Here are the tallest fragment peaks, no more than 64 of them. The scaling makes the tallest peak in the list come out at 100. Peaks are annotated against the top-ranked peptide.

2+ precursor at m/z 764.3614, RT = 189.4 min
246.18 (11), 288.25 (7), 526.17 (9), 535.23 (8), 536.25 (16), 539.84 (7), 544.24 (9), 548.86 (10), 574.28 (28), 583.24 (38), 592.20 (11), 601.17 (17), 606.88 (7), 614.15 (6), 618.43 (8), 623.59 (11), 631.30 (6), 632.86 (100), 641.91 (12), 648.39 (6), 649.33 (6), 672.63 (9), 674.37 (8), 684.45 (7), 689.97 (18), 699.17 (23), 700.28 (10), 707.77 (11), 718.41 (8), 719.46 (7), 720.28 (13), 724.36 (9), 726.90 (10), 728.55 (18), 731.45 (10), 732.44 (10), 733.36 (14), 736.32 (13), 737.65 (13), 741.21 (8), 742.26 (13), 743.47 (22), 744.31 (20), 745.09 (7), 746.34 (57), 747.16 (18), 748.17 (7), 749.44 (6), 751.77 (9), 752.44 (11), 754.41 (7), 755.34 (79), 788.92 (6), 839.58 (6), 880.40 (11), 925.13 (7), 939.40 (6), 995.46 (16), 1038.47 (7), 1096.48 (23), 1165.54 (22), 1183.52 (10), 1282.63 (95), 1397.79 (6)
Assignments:
ion	m/z
y2	246.18
y6	648.39
b3	618.43
b4	733.36
b5	880.40
b6	995.46
b7	1096.48
b8	1183.52
b9	1282.63
y6-NH3	631.30
b8-H2O	1165.54
p-H2O++	755.34
Best match: (+229.16)-VC(+57.02)EDFDTSVNL
Conf.: very strong
Formula: C62[13C]4H103N14[15N]O24S
Observed mass: 1526.708 Da

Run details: Sampled organism(s): Rattus norvegicus. Conditions of this sample: strain: Han Wistar (RjHan:WI); time: 12 weeks on diet; diet: CDAA and CSAA animals mixed in one TMT plex. Enzyme: trypsin. Mass spectrometer Orbitrap Fusion Lumos, fragmentation CID. The fragment scans are low resolution (about ±0.5 m/z).